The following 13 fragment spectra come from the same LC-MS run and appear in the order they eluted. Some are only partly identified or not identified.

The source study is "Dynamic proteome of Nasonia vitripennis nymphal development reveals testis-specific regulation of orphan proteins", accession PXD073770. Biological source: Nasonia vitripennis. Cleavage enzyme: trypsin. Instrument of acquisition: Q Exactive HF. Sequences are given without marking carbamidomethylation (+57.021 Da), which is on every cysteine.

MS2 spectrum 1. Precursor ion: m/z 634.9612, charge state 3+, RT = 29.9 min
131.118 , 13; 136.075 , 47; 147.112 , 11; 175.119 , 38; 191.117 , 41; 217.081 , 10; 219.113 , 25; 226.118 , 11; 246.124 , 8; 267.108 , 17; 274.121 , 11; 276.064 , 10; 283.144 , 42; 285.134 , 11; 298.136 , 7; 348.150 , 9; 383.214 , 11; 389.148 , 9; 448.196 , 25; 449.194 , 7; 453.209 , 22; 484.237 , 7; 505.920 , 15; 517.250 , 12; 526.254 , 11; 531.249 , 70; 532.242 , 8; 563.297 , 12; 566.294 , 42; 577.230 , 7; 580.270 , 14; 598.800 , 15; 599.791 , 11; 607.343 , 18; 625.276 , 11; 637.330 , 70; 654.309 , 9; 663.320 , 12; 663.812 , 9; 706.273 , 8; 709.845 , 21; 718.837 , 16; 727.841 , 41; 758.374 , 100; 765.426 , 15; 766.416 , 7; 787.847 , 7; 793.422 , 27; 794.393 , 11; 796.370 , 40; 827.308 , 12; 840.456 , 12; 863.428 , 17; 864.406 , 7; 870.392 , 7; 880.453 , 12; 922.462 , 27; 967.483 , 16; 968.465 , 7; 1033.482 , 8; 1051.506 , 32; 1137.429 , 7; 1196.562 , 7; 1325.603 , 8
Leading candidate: YFHEETQSDKALYDR as its M+1 isotope
How sure: confident
Bonds covered: 12 of 14 | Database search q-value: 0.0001 | Residues whose order the peaks leave open: T6-Q7, Y13-D14
Fragment assignments:
136.075: Y immonium
175.119: y1
267.108: HE internal
283.144: a2
285.134: FH internal
383.214: y6^2+
448.196: b3
453.209: y3
531.249: y13^3+
566.294: y4
580.270: y14^3+
598.800: y10^2+
637.330: y5
654.309: y11-18^2+
663.320: y11^2+
718.837: y12-18^2+
727.841: y12^2+
765.426: y6
796.370: y13^2+
863.428: y7-17
880.453: y7
967.483: y8

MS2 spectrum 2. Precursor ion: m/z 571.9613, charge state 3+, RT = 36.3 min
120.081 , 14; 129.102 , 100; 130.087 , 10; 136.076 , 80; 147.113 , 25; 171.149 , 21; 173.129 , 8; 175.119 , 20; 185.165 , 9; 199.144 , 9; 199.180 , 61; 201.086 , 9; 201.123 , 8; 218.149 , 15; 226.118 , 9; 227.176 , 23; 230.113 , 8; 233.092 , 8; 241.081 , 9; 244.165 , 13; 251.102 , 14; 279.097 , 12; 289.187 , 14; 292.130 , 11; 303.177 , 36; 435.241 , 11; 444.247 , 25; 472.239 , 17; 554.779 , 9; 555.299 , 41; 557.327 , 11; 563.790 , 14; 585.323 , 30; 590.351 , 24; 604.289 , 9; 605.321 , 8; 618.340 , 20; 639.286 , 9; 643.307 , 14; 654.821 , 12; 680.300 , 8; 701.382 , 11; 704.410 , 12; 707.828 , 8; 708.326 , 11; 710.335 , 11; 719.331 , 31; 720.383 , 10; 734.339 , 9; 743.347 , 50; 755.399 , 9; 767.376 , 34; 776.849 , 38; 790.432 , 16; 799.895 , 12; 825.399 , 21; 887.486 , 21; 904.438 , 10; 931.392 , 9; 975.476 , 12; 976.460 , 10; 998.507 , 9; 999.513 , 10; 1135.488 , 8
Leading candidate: LLAEYFAHPDHRDK as its M+2 isotope
How sure: confident
Bonds covered: 9 of 13 | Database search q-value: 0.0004 | Residues whose order the peaks leave open: Y5-F6, P9-D10, H11-D13
Fragment assignments:
120.081: F immonium
129.102: y1-18
130.087: y1-17
136.076: Y immonium
147.113: y1
199.180: a2
227.176: b2
555.299: y4
643.307: y10^2+
707.828: y11^2+
708.326: y11^2+ iso1
734.339: y12-18^2+
743.347: y12^2+
767.376: y6
799.895: y13^2+
904.438: y7
975.476: y8

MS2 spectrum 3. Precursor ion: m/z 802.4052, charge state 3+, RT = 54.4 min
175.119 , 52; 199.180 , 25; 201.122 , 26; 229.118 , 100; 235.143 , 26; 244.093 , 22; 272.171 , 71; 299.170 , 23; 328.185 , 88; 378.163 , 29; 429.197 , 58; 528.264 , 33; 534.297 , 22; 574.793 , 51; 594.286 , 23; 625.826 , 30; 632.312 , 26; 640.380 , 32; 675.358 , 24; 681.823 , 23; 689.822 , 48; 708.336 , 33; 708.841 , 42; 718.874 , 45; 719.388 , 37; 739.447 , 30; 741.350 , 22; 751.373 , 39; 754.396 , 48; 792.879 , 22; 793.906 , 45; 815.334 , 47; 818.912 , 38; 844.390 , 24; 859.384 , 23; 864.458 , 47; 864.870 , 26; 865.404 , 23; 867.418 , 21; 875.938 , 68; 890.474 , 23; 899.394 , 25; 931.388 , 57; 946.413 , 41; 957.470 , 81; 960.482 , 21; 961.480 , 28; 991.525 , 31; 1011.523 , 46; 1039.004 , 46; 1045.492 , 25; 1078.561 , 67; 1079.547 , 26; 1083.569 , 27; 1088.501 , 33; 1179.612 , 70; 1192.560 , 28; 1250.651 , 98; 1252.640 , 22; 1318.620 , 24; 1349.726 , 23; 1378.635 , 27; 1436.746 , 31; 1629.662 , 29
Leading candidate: IDVYYNEASVATSTNGGKYVPR as its M+1 isotope
How sure: confident
Bonds covered: 16 of 21 | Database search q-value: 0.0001 | Residues whose order the peaks leave open: I1-D2, N15-K18, Y19-V20
Fragment assignments:
175.119: y1
201.122: a2
229.118: b2
244.093: NE internal
272.171: y2
328.185: b3
378.163: DVY internal
534.297: y4
625.826: y12^2+
675.358: y13^2+
718.874: y14^2+
754.396: y15^2+
818.912: y16^2+
867.418: y17-17^2+
875.938: y17^2+
890.474: y8
957.470: y18^2+
991.525: y9
1039.004: y19^2+
1078.561: y10
1179.612: y11
1250.651: y12
1349.726: y13
1436.746: y14

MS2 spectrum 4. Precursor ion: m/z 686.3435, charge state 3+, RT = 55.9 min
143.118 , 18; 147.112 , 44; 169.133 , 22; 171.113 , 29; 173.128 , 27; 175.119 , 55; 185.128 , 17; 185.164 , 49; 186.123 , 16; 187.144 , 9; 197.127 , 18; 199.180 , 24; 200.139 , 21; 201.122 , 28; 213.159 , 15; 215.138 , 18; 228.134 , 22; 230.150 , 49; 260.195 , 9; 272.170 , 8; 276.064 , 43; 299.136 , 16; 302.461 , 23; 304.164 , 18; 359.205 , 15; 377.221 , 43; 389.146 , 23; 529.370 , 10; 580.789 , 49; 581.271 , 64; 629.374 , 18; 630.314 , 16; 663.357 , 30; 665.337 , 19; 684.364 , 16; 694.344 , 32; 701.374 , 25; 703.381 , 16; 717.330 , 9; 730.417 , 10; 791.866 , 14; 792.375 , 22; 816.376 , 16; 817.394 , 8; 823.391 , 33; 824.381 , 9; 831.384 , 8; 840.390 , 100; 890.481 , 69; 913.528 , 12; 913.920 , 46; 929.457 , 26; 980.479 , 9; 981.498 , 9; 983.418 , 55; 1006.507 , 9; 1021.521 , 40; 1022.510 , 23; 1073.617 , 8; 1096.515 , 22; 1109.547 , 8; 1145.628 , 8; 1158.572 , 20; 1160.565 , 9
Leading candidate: TKFPCYTHMGGIAAQFAR as its M+1 isotope
How sure: fairly confident
Bonds covered: 9 of 17 | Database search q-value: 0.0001 | Residues whose order the peaks leave open: T1-K2, C5-Y6, G10-I12, A13-A17
Fragment assignments:
175.119: y1
228.134: GGI internal
230.150: b2
359.205: b3-18
377.221: b3
630.314: y12^2+
663.357: y6
791.866: y14^2+
823.391: b15-18^2+
831.384: y15-18^2+
840.390: y15^2+
890.481: y9
913.920: y16^2+
1021.521: y10
1158.572: y11

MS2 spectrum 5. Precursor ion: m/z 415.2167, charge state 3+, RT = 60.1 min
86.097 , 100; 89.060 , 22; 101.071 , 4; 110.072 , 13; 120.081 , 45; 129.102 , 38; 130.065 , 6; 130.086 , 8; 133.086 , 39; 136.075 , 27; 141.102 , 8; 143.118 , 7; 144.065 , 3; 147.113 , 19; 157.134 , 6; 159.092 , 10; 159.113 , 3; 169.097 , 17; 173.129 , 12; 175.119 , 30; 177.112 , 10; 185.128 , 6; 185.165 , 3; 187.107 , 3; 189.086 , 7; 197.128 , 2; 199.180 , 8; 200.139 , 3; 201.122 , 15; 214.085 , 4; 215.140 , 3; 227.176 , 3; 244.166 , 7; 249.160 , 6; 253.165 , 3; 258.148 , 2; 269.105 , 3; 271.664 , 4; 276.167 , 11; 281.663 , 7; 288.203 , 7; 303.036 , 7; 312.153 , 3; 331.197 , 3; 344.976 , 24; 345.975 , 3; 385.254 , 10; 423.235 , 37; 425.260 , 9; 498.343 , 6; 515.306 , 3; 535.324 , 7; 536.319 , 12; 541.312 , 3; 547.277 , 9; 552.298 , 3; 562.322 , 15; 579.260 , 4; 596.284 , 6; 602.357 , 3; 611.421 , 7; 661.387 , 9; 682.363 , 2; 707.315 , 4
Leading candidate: KMGFDQLFTR as its M+1 isotope
How sure: confident
Bonds covered: 5 of 9 | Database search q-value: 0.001 | Residues whose order the peaks leave open: K1-D5
Fragment assignments:
86.097: L/I immonium
101.071: Q immonium
120.081: F immonium
175.119: y1
276.167: y2
423.235: y3
536.319: y4
579.260: b5
707.315: b6

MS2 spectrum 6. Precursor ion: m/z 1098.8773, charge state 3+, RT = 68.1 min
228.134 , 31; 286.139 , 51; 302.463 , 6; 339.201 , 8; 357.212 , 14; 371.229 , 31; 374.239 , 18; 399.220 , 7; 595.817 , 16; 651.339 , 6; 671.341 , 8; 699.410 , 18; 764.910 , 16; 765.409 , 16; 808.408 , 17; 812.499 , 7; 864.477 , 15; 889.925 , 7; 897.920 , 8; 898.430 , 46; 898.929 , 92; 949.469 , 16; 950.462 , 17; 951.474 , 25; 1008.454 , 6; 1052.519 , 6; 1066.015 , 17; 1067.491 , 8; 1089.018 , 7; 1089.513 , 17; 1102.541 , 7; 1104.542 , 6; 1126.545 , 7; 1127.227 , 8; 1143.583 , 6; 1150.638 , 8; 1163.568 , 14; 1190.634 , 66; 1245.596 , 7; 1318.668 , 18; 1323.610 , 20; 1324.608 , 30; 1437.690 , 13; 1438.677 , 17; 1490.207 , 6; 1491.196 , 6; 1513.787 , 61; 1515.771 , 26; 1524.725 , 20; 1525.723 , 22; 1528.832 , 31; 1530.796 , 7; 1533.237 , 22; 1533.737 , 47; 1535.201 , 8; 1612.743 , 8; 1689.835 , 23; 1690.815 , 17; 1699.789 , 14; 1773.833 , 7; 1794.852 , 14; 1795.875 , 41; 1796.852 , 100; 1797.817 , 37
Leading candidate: VQSSTDTELQSQQSGSTPLQPTALHYVSFR as its M+2 isotope
How sure: tentative
Fragment assignments:
228.134: b2
286.139: STP internal
339.201: PLQ internal
399.220: STPL internal
595.817: y10^2+
651.339: y11-17^2+
671.341: y5
764.910: y13^2+
765.409: y13^2+ iso1
808.408: y6
1089.513: b10
1102.541: y20^2+
1190.634: y10
1318.668: y11
1437.690: y26-17^2+
1524.725: y28-17^2+
1528.832: y13
1533.237: y28^2+
1533.737: y28^2+ iso1

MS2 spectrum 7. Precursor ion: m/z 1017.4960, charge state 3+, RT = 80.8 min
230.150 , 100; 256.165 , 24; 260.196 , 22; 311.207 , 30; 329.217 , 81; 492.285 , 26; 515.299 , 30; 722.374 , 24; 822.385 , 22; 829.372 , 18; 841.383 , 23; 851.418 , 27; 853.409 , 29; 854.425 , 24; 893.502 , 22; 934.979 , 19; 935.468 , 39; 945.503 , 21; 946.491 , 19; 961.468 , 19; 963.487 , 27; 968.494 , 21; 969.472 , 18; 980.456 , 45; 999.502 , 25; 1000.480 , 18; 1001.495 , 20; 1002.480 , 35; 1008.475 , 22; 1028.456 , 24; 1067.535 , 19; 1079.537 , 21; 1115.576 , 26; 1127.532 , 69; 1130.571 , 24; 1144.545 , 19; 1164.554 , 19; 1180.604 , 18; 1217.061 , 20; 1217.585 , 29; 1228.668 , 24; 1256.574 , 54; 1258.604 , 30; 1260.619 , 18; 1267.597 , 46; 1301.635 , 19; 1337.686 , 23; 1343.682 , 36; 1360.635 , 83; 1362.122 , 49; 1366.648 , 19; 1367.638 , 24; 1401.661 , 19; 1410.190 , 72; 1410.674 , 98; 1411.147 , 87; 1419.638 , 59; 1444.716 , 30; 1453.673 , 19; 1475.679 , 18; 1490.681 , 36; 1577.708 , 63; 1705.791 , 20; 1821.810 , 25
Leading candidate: TKVWTEQELLDKSAYEFEETETMLK as its M+2 isotope
How sure: confident
Bonds covered: 18 of 24 | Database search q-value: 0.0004 | Residues whose order the peaks leave open: T1-K2, E6-E8, T20-E21, T22-M23, L24-K25
Fragment assignments:
230.150: b2
260.196: y2
311.207: b3-18
329.217: b3
492.285: y4
515.299: b4
722.374: y6
851.418: y7
853.409: y14^2+
961.468: b16^2+
980.456: y8
1002.480: b8
1115.576: b9
1127.532: y9
1217.061: y20^2+
1228.668: b10
1256.574: y10
1258.604: y21-18^2+
1267.597: y21^2+
1343.682: b11
1360.635: y22^2+
1401.661: y23-17^2+
1410.190: y23^2+
1419.638: y11
1490.681: y12
1577.708: y13
1705.791: y14

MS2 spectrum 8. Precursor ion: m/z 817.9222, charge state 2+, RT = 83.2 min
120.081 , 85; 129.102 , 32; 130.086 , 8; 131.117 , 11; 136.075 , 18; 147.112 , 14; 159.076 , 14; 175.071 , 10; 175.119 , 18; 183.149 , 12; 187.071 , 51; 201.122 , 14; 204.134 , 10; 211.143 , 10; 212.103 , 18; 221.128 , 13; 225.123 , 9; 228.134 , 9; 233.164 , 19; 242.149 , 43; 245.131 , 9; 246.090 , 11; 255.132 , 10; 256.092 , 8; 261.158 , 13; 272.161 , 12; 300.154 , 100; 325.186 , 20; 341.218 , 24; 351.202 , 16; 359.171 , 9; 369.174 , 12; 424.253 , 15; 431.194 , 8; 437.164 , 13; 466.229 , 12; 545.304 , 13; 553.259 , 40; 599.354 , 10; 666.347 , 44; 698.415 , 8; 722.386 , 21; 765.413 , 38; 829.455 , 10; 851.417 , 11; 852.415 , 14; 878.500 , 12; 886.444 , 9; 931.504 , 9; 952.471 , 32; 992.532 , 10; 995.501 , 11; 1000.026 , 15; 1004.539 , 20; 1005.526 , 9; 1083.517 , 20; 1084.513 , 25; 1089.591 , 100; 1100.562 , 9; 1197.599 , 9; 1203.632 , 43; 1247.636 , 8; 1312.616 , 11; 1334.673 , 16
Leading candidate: DALMNPNIVISDFGK as its M+1 isotope
How sure: confident
Bonds covered: 13 of 14 | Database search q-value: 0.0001 | Residues whose order the peaks leave open: D1-A2
Fragment assignments:
120.081: F immonium
129.102: y1-18
130.086: y1-17
147.112: y1
159.076: a2
187.071: b2
201.122: IS internal
204.134: y2
212.103: NP internal
228.134: NI internal
245.131: LM internal
246.090: MN internal
272.161: a3
300.154: b3
325.186: PNI internal
351.202: y3
359.171: LMN internal
424.253: PNIV internal
431.194: b4
466.229: y4
545.304: y10^2+
553.259: y5
666.347: y6
765.413: y7
878.500: y8
992.532: y9
1089.591: y10
1203.632: y11
1334.673: y12

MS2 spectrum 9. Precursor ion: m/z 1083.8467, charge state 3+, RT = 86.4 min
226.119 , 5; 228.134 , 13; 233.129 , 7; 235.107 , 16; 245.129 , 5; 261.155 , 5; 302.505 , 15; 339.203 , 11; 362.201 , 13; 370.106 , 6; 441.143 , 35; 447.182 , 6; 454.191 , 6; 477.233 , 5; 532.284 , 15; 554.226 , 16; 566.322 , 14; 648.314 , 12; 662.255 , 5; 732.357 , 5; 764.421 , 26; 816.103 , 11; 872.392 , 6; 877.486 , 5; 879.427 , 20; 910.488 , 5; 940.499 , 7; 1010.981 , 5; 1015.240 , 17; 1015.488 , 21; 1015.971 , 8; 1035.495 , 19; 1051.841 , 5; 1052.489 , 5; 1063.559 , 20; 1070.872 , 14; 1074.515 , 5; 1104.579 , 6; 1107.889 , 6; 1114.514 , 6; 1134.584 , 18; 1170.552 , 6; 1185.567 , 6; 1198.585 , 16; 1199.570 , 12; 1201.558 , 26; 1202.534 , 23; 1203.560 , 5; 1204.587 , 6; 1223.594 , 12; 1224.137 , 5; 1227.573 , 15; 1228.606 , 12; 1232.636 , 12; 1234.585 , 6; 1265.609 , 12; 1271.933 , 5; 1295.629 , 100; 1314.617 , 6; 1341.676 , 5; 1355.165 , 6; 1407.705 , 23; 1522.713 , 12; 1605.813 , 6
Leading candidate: SFIEYSPQCEFPIQNLPYGVFSTADNPK as its M+1 isotope
How sure: leaning
Other possibilities: SFIEYSPQCEFPIQN[+0.9840]LPYGVFSTADNPK [doubtful]
A deamidated peptide is hard to tell from a heavier isotope of the unmodified one.
Fragment assignments, taking the likeliest candidate:
235.107: b2
339.203: PIQ internal
477.233: b4
648.314: y12^2+
662.255: PQCEF internal
732.357: y7
879.427: y8
1035.495: y10
1198.585: y11
1204.587: y21-17^2+
1295.629: y12

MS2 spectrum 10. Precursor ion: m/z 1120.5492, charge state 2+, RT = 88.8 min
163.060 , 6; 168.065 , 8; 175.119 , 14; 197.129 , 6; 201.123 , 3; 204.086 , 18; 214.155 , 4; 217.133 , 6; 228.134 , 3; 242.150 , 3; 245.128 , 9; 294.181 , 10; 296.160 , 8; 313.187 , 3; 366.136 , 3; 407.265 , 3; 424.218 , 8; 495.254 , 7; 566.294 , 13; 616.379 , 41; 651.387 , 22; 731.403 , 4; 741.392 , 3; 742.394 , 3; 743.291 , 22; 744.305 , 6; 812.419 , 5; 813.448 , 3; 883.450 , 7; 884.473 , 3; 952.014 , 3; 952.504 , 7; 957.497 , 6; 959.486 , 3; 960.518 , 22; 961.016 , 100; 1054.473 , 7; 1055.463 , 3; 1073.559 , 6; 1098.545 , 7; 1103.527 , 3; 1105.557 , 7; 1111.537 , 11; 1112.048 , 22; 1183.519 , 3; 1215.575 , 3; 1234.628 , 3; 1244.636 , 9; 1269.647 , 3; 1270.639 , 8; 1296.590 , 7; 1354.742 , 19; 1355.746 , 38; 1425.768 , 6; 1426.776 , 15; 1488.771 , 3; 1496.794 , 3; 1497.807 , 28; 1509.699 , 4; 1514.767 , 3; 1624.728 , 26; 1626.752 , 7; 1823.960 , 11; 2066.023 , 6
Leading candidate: not identified

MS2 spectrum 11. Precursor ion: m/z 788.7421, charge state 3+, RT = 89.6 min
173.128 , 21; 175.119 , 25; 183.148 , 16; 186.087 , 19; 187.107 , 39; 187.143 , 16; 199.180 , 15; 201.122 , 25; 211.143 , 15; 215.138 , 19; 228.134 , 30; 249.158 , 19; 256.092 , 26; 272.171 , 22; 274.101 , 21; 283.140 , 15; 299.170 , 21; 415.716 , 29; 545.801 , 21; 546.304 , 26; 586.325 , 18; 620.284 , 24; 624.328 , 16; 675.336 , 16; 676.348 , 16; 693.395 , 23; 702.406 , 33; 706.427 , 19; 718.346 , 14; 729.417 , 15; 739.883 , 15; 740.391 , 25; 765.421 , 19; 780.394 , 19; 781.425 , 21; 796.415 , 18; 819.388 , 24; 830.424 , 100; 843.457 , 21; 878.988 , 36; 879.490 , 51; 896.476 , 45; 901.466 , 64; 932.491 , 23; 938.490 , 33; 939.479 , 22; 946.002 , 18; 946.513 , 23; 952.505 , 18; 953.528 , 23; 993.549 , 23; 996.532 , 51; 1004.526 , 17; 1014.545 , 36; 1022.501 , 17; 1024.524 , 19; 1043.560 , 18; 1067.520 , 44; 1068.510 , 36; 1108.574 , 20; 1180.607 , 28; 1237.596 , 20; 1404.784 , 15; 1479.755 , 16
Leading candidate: SVEPIFKELQQMLTEWQQK as its M+2 isotope
How sure: doubtful
Other possibilities: SVEPIFKELQQ[+0.9840]MLTEWQQK as its M+1 isotope [doubtful]; SVEPIFKELQ[+0.9840]QMLTEWQQK as its M+1 isotope [doubtful]
A deamidated peptide is hard to tell from a heavier isotope of the unmodified one.
Fragment assignments, taking the likeliest candidate:
187.107: b2
586.325: b10^2+
718.346: y5
819.388: y6
932.491: y7
1043.560: b9
1108.574: b18^2+

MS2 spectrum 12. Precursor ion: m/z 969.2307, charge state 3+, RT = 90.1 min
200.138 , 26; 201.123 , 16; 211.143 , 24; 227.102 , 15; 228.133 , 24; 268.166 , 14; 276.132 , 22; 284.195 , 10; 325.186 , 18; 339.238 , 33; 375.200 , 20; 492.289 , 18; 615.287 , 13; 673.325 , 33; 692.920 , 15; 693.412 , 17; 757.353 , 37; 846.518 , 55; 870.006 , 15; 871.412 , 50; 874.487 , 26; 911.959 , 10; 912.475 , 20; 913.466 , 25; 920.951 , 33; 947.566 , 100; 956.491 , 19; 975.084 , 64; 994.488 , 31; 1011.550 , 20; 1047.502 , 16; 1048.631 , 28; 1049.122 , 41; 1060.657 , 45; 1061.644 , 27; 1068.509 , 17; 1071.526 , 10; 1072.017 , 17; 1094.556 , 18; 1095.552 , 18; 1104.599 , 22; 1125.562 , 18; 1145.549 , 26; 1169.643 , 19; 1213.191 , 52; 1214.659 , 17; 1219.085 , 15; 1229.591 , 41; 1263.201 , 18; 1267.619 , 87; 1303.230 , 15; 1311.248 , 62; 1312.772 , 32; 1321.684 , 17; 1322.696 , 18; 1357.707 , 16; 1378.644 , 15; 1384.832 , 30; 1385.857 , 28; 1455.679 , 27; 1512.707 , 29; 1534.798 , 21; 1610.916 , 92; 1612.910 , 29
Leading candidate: IGLPVSNQFPLKPEPNLLTGALLGFLR as its M+1 isotope
How sure: fairly confident
Bonds covered: 11 of 26 | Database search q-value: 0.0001 | Residues whose order the peaks leave open: I1-L3, P4-V5, S6-Q8, P10-L11, P13-E14, P15-L17, G20-L23, G24-R27
Fragment assignments:
268.166: GLP internal
284.195: b3
325.186: PNL internal
339.238: PLK internal
492.289: y4
692.920: y13^2+
846.518: y8
870.006: y16^2+
947.566: y9
975.084: y18^2+
1048.631: y19^2+
1060.657: y10
1213.191: y22^2+
1311.248: y24^2+
1384.832: y13
1610.916: y15

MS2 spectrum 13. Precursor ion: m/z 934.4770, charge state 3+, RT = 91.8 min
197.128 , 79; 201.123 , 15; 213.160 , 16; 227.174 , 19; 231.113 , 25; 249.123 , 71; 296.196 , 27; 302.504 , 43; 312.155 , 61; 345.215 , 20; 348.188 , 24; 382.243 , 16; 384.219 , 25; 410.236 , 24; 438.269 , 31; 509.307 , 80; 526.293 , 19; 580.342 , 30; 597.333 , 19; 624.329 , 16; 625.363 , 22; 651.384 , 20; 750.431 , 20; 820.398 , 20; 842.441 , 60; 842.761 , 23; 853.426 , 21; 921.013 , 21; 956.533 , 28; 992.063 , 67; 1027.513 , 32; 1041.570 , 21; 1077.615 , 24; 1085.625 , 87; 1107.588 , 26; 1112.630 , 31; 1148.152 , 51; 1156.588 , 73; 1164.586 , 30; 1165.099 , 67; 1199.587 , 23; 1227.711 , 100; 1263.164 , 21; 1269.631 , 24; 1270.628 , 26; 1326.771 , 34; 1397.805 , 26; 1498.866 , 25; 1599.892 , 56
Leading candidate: EFPVDGALNVLTQFLESNLEHVSNK as its M+1 isotope
How sure: doubtful
Other possibilities: EFPVDGALN[+0.9840]VLTQFLESNLEHVSNK [doubtful]; EFPVDGALNVLTQ[+0.9840]FLESNLEHVSNK [doubtful]
Fragment assignments, taking the likeliest candidate:
249.123: a2
348.188: y3
1027.513: y9
1164.586: y21^2+
1269.631: y11
1270.628: b23^2+